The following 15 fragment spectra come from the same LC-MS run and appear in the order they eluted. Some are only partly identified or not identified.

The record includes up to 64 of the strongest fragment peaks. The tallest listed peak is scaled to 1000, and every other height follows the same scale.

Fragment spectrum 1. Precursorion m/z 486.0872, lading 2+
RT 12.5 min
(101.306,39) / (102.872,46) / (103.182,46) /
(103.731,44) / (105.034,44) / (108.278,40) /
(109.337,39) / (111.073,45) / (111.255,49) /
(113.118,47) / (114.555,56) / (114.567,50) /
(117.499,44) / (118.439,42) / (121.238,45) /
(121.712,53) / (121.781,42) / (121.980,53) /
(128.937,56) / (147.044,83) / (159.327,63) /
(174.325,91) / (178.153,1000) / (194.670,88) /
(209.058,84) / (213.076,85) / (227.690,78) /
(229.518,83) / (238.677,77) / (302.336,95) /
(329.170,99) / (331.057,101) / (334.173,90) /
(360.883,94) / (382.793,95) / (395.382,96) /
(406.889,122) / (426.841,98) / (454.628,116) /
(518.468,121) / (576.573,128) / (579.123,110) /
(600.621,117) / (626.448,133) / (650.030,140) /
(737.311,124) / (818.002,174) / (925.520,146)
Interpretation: no reliable match

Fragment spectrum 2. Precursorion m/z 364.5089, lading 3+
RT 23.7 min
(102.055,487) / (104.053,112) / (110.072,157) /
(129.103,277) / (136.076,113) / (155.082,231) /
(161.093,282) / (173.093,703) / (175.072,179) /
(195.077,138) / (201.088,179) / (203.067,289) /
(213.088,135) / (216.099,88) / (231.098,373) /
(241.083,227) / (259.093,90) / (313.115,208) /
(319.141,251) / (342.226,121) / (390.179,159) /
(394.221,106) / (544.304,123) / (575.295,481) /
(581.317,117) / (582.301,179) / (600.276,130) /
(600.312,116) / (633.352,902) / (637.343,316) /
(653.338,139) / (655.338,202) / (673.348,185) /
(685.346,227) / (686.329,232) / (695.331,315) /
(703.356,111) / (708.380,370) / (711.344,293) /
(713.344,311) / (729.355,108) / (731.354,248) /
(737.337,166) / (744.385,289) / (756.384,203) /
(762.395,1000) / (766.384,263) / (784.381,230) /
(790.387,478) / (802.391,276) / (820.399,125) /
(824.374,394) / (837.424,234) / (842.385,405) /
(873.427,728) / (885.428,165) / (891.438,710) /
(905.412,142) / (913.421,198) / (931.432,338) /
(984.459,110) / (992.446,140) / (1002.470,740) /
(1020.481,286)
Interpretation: VSDSQGKAHY (90%)
Fragment annotation: H immonium 110.07 | Y immonium 136.08 | y2+ 319.14 | y3+ 390.18 | y5+ 575.30 | y6-NH3+ 686.33 | y6+ 703.36 | y7+ 790.39 | y8+ 905.41 | y9+ 992.45

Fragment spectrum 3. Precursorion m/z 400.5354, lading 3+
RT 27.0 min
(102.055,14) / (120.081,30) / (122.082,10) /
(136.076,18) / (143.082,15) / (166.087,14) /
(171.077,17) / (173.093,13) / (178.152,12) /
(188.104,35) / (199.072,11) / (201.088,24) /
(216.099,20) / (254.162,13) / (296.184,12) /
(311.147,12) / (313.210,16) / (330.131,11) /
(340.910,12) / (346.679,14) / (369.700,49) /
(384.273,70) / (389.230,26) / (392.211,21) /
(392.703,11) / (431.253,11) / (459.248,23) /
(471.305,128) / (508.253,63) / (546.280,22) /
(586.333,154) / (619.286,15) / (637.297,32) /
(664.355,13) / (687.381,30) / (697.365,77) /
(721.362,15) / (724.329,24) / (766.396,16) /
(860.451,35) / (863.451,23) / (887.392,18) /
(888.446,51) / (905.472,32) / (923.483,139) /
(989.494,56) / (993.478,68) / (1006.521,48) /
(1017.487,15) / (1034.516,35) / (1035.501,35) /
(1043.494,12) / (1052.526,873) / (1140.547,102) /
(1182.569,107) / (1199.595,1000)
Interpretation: RRYSEGREF (90%)
Fragment annotation: E immonium 102.06 | F immonium 120.08 | Y immonium 136.08 | y1+ 166.09 | b2-NH3+ 296.18 | b2+ 313.21 | b5++ 346.68 | b3-NH3+ 459.25 | y4+ 508.25 | b4-NH3+ 546.28 | y5-H2O+ 619.29 | y5+ 637.30 | y6+ 724.33 | y7+ 887.39 | b7-NH3+ 888.45 | b7+ 905.47 | a8+ 1006.52 | b8-NH3+ 1017.49 | b8+ 1034.52 | y8+ 1043.49 | parent+ 1199.60

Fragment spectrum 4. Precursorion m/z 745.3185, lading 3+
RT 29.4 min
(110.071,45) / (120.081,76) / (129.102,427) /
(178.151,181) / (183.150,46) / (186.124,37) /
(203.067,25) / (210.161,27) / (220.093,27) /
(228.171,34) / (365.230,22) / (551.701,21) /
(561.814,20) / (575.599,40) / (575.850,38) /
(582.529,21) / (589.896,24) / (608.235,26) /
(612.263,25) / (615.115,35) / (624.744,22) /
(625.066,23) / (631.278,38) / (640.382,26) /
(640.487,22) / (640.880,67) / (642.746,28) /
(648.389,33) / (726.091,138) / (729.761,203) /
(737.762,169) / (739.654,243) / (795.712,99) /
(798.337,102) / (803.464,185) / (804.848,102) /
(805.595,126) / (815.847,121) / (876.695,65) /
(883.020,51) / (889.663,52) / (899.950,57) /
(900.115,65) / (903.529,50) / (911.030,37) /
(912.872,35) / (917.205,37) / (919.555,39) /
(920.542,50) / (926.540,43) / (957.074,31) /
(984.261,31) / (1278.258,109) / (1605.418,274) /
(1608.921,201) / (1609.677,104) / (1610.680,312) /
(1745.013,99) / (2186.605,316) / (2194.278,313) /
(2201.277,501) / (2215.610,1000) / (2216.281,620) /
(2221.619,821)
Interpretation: unassigned

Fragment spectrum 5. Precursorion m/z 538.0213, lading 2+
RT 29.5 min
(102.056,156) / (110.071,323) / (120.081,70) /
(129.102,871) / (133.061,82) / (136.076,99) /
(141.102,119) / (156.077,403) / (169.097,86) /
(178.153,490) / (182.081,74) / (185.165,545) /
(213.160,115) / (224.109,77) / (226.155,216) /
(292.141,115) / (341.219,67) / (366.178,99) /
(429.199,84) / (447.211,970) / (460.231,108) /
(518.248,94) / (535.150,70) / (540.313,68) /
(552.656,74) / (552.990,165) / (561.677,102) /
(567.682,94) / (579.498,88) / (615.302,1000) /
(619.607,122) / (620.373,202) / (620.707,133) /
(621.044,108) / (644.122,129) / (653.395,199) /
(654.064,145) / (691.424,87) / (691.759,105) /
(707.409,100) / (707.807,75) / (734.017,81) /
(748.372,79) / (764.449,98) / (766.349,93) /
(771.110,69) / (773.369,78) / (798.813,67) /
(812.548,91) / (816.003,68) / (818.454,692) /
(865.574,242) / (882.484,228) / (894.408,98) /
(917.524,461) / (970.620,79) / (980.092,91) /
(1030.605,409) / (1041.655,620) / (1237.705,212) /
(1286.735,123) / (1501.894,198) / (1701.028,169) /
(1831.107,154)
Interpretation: unknown

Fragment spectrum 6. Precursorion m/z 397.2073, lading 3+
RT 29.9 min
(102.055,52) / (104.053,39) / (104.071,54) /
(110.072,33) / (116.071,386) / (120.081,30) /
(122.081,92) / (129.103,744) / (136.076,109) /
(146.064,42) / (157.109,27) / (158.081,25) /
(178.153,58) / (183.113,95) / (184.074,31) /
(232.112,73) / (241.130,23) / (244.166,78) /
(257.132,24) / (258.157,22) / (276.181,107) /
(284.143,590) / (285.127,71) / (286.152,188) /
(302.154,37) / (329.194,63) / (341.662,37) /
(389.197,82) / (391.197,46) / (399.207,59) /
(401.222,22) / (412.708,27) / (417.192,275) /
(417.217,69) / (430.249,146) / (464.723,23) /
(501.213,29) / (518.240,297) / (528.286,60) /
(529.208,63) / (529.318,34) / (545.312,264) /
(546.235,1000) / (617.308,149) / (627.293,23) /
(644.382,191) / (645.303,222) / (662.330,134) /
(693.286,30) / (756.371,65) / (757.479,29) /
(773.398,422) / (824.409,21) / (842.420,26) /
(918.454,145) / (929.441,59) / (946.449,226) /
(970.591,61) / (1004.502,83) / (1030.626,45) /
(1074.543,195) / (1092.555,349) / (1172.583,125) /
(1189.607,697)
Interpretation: unknown

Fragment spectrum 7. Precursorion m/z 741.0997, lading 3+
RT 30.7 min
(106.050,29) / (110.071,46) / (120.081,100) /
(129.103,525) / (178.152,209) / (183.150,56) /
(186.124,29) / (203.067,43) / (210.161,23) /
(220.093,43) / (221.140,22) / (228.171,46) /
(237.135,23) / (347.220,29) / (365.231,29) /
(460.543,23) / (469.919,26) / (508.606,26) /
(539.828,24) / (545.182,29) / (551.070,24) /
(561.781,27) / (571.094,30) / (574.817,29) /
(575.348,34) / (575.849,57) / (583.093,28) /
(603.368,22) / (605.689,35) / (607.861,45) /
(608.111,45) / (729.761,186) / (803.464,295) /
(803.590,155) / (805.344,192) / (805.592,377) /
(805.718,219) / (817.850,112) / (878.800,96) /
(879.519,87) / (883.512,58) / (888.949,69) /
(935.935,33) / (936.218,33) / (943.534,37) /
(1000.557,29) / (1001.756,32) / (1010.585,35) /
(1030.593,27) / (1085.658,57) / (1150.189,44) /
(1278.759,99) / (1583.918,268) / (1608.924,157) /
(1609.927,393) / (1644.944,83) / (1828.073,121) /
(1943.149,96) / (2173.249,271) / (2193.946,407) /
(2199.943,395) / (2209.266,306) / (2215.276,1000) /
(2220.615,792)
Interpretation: none found

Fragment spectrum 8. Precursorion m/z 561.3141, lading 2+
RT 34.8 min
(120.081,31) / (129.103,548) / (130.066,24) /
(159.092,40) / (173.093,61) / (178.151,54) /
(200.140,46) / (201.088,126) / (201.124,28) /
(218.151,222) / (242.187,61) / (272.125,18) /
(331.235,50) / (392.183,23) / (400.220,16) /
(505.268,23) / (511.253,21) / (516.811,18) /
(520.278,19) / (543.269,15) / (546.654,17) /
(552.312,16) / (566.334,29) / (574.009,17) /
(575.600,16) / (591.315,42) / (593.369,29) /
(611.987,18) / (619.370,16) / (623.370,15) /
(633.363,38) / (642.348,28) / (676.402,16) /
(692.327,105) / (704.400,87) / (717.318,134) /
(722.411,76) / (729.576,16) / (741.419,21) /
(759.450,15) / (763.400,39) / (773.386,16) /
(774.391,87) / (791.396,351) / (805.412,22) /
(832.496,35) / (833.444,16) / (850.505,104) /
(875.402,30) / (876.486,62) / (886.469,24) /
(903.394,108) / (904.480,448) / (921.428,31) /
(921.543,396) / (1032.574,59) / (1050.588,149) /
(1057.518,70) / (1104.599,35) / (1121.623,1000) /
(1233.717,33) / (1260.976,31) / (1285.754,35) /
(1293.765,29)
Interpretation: AEAKEYVIKA (99%)
Fragment annotation: a2+ 173.09 | y2-H2O+ 200.14 | b2+ 201.09 | y2-NH3+ 201.12 | y2+ 218.15 | internal IK 242.19 | b3+ 272.13 | y3+ 331.24 | internal EYV 392.18 | b4+ 400.22 | internal EYVI 505.27 | b5-H2O+ 511.25 | internal KEYV 520.28 | parent-H2O++ 552.31 | y5+ 593.37 | b6+ 692.33 | y6-H2O+ 704.40 | y6+ 722.41 | a7+ 763.40 | b7-H2O+ 773.39 | b7+ 791.40 | y7-H2O+ 832.50 | y7+ 850.51 | a8+ 876.49 | b8-H2O+ 886.47 | b8+ 904.48 | y8+ 921.54 | b9+ 1032.57 | y9+ 1050.59 | parent+ 1121.62

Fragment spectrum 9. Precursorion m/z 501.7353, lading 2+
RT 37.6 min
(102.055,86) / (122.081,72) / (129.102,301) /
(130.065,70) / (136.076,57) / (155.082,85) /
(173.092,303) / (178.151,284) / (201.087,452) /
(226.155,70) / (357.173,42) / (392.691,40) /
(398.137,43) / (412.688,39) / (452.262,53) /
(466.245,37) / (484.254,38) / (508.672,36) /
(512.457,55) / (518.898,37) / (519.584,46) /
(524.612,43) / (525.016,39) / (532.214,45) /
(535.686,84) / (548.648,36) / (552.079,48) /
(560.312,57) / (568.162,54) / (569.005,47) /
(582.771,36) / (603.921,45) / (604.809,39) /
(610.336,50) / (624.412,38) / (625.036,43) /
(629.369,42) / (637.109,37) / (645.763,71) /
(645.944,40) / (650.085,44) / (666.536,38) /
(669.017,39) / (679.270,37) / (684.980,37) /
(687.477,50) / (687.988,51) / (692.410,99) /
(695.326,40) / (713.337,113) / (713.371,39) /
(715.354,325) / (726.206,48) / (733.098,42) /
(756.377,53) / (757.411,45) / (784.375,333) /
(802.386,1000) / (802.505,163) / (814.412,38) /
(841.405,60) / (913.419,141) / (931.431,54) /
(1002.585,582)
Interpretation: not identified

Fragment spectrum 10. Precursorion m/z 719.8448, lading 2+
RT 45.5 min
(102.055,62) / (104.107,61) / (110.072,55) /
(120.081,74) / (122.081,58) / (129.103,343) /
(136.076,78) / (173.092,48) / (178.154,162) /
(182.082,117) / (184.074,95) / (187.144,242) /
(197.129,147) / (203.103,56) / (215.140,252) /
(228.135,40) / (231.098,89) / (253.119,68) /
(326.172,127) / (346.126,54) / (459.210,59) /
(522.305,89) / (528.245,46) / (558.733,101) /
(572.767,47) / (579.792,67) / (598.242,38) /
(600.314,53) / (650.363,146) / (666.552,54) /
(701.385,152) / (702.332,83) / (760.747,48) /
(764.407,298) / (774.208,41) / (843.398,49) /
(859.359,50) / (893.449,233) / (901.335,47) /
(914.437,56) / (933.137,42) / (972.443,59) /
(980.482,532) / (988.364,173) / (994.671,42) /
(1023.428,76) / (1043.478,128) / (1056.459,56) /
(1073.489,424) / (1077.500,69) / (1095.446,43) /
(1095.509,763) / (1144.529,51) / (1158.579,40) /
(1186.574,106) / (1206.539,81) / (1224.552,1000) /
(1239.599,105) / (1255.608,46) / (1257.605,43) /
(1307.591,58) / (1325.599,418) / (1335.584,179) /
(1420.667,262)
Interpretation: LTEDSENQRLAY (99%)
Fragment annotation: E immonium 102.06 | Y immonium 136.08 | y1+ 182.08 | a2+ 187.14 | b2-H2O+ 197.13 | internal TE-CO 203.10 | b2+ 215.14 | internal TE 231.10 | y2+ 253.12 | b3-H2O+ 326.17 | internal TED 346.13 | b4+ 459.21 | y4+ 522.31 | b9-H2O++ 528.25 | y5+ 650.36 | y6+ 764.41 | y7+ 893.45 | y8+ 980.48 | b9-NH3+ 1056.46 | b9+ 1073.49 | y9-H2O+ 1077.50 | y9+ 1095.51 | a10+ 1158.58 | b10+ 1186.57 | y10-H2O+ 1206.54 | y10+ 1224.55 | b11-H2O+ 1239.60 | b11+ 1257.61 | y11-H2O+ 1307.59 | y11+ 1325.60

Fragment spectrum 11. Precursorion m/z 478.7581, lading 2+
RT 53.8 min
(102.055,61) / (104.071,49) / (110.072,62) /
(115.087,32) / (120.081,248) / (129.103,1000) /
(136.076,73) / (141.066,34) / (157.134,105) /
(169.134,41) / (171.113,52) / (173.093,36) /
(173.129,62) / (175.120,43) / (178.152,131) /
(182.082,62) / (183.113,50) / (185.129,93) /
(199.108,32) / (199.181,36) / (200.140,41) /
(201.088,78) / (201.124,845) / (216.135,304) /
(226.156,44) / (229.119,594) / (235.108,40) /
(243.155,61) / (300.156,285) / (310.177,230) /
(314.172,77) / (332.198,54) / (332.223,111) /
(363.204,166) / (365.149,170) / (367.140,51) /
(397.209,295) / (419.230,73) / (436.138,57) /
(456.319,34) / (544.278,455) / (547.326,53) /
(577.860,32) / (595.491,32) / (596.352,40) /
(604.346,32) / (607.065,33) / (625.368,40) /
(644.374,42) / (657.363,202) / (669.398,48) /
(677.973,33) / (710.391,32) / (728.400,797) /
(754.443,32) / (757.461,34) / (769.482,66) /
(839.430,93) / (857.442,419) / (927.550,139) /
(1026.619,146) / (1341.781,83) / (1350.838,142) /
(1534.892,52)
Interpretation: VEAIFSKY (99%)
Fragment annotation: E immonium 102.06 | F immonium 120.08 | Y immonium 136.08 | internal AI-CO 157.13 | internal EA-CO 173.09 | y1+ 182.08 | internal AI 185.13 | internal EA 201.09 | a2+ 201.12 | internal SK 216.14 | b2+ 229.12 | internal FS 235.11 | b3+ 300.16 | y2+ 310.18 | internal EAI 314.17 | internal AIF 332.20 | internal FSK 363.20 | y3+ 397.21 | internal AIFS 419.23 | y4+ 544.28 | y5+ 657.36 | y6-H2O+ 710.39 | y6+ 728.40 | y7-H2O+ 839.43 | y7+ 857.44

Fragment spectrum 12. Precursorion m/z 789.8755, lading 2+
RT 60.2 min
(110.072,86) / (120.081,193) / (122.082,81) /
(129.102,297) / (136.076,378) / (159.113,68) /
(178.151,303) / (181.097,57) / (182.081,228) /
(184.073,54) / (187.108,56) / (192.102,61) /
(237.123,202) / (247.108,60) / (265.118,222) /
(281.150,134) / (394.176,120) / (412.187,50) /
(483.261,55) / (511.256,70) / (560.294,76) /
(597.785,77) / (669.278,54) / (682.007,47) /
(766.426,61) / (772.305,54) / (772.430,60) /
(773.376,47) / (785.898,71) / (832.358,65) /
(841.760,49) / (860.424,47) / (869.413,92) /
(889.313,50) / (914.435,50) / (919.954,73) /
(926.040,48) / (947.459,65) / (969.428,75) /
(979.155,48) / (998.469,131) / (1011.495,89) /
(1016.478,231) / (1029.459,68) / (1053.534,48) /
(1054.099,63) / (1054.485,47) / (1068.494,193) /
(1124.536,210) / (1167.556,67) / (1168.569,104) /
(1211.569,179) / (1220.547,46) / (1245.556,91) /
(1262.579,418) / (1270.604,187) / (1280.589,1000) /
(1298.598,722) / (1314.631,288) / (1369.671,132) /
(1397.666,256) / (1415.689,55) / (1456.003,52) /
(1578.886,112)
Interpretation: YTFVVRDENSSVY (99%)
Fragment annotation: F immonium 120.08 | Y immonium 136.08 | internal SV-CO 159.11 | y1+ 182.08 | internal SV 187.11 | a2+ 237.12 | b2-H2O+ 247.11 | b2+ 265.12 | y2+ 281.15 | b3-H2O+ 394.18 | b3+ 412.19 | a4+ 483.26 | b4+ 511.26 | b6+ 766.43 | y8+ 969.43 | y9+ 1068.49 | b9+ 1124.54 | y10+ 1167.56 | b10+ 1211.57 | a11+ 1270.60 | b11-H2O+ 1280.59 | b11+ 1298.60 | y11+ 1314.63 | a12+ 1369.67 | b12+ 1397.67 | y12+ 1415.69

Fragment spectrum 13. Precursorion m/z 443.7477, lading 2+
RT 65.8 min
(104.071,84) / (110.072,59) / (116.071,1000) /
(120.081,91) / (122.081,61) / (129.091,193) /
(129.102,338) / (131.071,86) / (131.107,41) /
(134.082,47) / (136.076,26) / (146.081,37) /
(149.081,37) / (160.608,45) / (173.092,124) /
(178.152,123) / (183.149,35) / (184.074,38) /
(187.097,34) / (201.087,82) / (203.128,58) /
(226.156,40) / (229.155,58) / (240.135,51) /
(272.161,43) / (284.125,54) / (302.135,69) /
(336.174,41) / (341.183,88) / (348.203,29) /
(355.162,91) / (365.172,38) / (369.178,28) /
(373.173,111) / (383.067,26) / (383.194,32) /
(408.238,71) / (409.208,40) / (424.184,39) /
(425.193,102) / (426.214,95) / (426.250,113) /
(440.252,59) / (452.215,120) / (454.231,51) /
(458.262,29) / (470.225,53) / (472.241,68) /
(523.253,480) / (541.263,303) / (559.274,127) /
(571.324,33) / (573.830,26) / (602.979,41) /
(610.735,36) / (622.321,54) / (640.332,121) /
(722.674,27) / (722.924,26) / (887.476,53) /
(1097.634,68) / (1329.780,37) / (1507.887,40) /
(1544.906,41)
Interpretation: AETAVSVIP (98%)
Fragment annotation: y1+ 116.07 | a2+ 173.09 | b2+ 201.09 | y2+ 229.16 | internal TAV 272.16 | b3-H2O+ 284.13 | b3+ 302.14 | b4-H2O+ 355.16 | b4+ 373.17 | b5-H2O+ 454.23 | b5+ 472.24 | b6-H2O+ 541.26 | b6+ 559.27 | b7-H2O+ 640.33

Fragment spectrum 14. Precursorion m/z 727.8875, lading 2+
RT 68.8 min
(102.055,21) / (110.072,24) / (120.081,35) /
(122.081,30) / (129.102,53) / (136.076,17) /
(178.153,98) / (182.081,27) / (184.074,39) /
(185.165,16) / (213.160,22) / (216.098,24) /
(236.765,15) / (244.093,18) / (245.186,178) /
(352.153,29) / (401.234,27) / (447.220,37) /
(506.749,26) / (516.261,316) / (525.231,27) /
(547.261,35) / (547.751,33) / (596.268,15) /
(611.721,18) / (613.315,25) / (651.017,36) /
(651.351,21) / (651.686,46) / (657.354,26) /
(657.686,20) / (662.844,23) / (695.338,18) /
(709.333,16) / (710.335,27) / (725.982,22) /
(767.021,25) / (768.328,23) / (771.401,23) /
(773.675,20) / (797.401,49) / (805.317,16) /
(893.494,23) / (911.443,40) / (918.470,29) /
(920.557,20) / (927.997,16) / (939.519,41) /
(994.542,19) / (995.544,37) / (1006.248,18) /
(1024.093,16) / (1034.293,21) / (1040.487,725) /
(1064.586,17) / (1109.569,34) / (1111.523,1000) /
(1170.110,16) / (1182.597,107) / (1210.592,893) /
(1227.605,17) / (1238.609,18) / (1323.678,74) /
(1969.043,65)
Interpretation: RLMDPPSNEAVLL (98%)
Fragment annotation: E immonium 102.06 | internal VL-CO 185.17 | internal VL 213.16 | internal NE-CO 216.10 | internal NE 244.09 | y2+ 245.19 | b3+ 401.23 | b8-H2O++ 447.22 | b4+ 516.26 | internal PPSNE 525.23 | b10-H2O++ 547.26 | b10-NH3++ 547.75 | internal PPSNEA 596.27 | b5+ 613.32 | b7+ 797.40 | b8+ 911.44 | y9+ 939.52 | b9+ 1040.49 | b10+ 1111.52 | a11+ 1182.60 | b11+ 1210.59 | b12+ 1323.68

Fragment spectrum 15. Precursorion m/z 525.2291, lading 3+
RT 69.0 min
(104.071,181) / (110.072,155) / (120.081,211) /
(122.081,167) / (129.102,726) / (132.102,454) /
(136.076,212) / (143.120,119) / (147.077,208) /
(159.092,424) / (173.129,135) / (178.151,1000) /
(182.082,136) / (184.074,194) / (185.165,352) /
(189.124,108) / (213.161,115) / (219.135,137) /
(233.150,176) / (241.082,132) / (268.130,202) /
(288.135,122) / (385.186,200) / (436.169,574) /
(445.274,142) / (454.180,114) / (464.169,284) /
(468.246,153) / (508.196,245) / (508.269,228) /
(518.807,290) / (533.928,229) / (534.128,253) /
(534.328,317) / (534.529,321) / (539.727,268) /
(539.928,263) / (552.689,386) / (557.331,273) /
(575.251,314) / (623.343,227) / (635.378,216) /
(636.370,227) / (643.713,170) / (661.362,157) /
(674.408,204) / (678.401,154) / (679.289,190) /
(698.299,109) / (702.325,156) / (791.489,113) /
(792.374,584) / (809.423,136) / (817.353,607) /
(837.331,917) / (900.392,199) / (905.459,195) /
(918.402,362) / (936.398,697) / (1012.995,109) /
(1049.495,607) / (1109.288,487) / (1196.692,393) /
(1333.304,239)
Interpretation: no peptide assigned

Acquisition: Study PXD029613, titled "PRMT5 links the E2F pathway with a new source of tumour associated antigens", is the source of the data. Derived from Homo sapiens. Sample conditions: strain: HCT116; material: colon cancer cells. The spectra come from peptides that were not subjected to protease digestion. Run on Orbitrap Fusion Lumos.